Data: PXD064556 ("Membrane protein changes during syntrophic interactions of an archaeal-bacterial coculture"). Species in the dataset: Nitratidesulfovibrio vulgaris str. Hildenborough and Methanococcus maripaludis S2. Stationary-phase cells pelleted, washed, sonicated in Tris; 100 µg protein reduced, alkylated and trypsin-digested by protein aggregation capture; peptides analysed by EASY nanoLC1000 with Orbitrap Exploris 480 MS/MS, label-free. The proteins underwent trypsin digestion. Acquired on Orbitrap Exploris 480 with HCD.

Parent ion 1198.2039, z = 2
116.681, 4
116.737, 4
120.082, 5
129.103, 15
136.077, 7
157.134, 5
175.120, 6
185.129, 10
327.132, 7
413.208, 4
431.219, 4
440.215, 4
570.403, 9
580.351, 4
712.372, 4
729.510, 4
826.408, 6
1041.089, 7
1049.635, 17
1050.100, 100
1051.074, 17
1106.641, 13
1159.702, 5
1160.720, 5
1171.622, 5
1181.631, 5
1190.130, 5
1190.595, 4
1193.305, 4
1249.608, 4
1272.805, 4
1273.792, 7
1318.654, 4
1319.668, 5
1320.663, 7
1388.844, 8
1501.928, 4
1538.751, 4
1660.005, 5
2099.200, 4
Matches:
1) ALIPGGDLSALDLTLTDKTLVLR (toss-up, 60%)
Annotated peaks:
157.134: a2
175.120: y1
185.129: b2
729.510: y6
1041.089: y20-NH3++
1159.702: y10
1272.805: y11